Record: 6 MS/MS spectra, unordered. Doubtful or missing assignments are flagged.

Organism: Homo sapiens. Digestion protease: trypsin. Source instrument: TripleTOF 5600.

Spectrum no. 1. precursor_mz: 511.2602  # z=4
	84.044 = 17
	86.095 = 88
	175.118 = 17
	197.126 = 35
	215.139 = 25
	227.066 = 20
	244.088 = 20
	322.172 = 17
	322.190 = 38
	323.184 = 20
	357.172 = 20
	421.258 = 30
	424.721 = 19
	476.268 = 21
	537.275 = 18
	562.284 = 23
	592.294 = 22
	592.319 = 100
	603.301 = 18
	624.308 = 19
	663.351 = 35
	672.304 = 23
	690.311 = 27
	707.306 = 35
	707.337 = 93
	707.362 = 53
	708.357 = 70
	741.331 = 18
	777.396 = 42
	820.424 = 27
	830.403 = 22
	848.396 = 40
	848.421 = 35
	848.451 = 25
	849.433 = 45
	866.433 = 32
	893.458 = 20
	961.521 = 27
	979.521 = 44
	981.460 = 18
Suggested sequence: ELSLHTNALQDLDGNVFR 90%
Modified residues: none
Calculated monoisotopic mass: 2041.0229 Da
Mass error: -5.5 ppm
Explained intensity: 54%
Backbone bonds with an ion: 8 of 17
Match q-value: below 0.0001
Stretches of unproven order: E1-A8, Q10-D11, G14-N15
Explained peaks: 84.04 -> Imm-E-H2O; 86.10 -> Imm-L/I; 175.12 -> y1; 215.14 -> a2; 322.19 -> y2; 421.26 -> y3; 424.72 -> b8-H2O++; 592.32 -> y5; 603.30 -> b11-NH3++; 663.35 -> b6-H2O; 690.31 -> y6-NH3; 707.34 -> y6; 777.40 -> b7-H2O; 820.42 -> y7; 848.42 -> b8-H2O; 866.43 -> b8; 961.52 -> b9-H2O; 979.52 -> b9

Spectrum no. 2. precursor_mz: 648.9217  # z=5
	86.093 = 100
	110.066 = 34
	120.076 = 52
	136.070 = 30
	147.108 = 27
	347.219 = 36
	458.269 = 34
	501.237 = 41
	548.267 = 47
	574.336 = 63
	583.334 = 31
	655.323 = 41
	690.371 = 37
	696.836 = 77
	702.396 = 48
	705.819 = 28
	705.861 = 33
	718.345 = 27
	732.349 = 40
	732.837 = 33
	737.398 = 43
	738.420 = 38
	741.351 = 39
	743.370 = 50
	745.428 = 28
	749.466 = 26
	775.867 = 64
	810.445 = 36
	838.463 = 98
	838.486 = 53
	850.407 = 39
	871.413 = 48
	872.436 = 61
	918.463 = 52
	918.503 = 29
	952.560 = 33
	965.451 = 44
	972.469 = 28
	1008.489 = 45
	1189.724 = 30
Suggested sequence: SRQELEQHSVDTASTSDAVTFITYVQSLK 90%
Modified residues: none
Calculated monoisotopic mass: 3239.5946 Da
Mass error: -6.9 ppm
Explained intensity: 40%
Backbone bonds with an ion: 9 of 28
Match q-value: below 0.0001
Stretches of unproven order: S1-E4, L5-E6, V10-D11, T12-A13, S14-I22, T23-Q26, S27-K29
Explained peaks: 458.27 -> y4-NH3; 501.24 -> b4; 548.27 -> b9++; 655.32 -> b11++; 696.84 -> b12-H2O++; 732.35 -> b13-H2O++; 732.84 -> b13-NH3++; 741.35 -> b13++; 743.37 -> b6; 775.87 -> b14-H2O++; 838.46 -> y7; 871.41 -> b7; 965.45 -> b26+++; 1008.49 -> b8

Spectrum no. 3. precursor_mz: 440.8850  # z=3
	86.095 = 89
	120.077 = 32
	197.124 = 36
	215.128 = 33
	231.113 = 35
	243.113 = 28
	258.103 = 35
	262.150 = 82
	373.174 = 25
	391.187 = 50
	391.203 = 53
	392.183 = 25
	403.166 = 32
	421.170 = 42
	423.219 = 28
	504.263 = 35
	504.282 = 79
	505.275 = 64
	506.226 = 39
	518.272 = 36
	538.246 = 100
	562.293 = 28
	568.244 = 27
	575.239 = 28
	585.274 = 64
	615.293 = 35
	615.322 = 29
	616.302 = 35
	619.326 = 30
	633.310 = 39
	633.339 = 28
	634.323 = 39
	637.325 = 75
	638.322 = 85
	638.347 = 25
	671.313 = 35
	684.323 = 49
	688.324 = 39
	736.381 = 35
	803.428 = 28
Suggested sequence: EQYPGIEIESR 99%
Modified residues: none
Calculated monoisotopic mass: 1319.6357 Da
Mass error: -1.9 ppm
Explained intensity: 39%
Backbone bonds with an ion: 8 of 10
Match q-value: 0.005
Stretches of unproven order: E1-Q2, S10-R11
Explained peaks: 86.10 -> Imm-L/I; 258.10 -> b2; 262.15 -> y2; 373.17 -> y3-H2O; 391.19 -> y3; 403.17 -> b3-H2O; 421.17 -> b3; 504.28 -> y4; 575.24 -> b5; 615.29 -> y5-H2O; 616.30 -> y5-NH3; 633.31 -> y5; 671.31 -> b6-NH3; 688.32 -> b6; 803.43 -> y7

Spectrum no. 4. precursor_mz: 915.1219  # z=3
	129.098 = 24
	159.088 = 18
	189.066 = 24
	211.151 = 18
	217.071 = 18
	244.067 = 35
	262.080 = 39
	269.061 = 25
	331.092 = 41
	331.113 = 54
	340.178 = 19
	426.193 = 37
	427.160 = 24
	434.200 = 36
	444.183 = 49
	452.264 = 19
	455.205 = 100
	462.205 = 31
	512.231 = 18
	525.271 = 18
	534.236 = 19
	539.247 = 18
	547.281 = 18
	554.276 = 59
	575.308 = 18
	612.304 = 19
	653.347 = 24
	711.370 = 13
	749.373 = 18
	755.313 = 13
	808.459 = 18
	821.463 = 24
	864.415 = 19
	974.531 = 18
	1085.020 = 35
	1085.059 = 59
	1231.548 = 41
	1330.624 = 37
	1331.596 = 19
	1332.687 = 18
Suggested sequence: C(+57.02)TSLLPLEDVVSVVTHEDC(+57.02)ITEVK 90%
Modified residues: carbamidomethylation on C1 and carbamidomethylation on C19
Calculated monoisotopic mass: 2742.3456 Da
Mass error: -0.6 ppm
Explained intensity: 29%
Backbone bonds with an ion: 6 of 23
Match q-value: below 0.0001
Stretches of unproven order: C1-L4, P6-V13, T15-E17, C19-K24
Explained peaks: 331.11 -> b3-H2O; 444.18 -> b4-H2O; 462.21 -> b4; 653.35 -> int PLEDVV; 749.37 -> y6; 864.42 -> y7; 1085.06 -> y19++; 1231.55 -> y10; 1330.62 -> y11

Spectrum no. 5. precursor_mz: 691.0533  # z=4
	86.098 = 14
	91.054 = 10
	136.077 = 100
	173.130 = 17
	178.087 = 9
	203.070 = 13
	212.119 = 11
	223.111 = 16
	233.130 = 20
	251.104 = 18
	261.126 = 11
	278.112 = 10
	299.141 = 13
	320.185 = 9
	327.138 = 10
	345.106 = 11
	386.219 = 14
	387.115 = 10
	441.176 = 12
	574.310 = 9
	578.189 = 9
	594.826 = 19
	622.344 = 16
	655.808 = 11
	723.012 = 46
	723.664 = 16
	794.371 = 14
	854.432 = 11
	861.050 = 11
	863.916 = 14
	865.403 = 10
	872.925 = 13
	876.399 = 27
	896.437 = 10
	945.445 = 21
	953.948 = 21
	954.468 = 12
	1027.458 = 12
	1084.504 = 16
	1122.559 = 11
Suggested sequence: YSDDNPYYNYYDTYERPRPGGR 90%
Modified residues: none
Calculated monoisotopic mass: 2760.1841 Da
Mass error: +0.0 ppm
Explained intensity: 58%
Backbone bonds with an ion: 6 of 21
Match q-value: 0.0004
Stretches of unproven order: Y1-S2, D3-N5, P6-Y7, Y8-D12, T13-R16, P17-R18, P19-R22
Explained peaks: 136.08 -> Imm-Y; 203.07 -> int SD; 223.11 -> a2; 233.13 -> int PY-CO; 251.10 -> b2; 261.13 -> int PY; 299.14 -> int YY-CO; 320.19 -> y6++; 327.14 -> int YY; 345.11 -> int DDN; 386.22 -> y4; 578.19 -> b5-NH3; 594.83 -> y10++; 622.34 -> y6-NH3; 723.01 -> y17+++; 863.92 -> y14-NH3++; 945.45 -> y15-NH3++; 953.95 -> y15++

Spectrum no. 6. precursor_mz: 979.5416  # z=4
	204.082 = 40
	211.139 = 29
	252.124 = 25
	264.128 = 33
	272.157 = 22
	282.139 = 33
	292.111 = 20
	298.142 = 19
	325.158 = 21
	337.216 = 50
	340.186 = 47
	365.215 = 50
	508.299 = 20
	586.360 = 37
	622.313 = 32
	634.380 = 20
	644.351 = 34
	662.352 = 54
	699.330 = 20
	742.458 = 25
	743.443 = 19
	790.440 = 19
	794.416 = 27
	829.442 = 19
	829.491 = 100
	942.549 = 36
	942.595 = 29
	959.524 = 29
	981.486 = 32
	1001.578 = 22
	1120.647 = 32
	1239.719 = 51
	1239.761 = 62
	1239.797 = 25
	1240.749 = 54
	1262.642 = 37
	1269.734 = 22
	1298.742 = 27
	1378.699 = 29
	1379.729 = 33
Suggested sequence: APLPSASTSPAPTTVPEAPGPLPSLPLEPSLLSGVVQALR 60%
Explained peaks: 340.19 -> int PLE; 365.22 -> int PGPL; 586.36 -> y5; 742.46 -> y7; 794.42 -> b9-H2O; 829.49 -> y8; 1120.65 -> y22++; 1239.76 -> y12; 1378.70 -> b15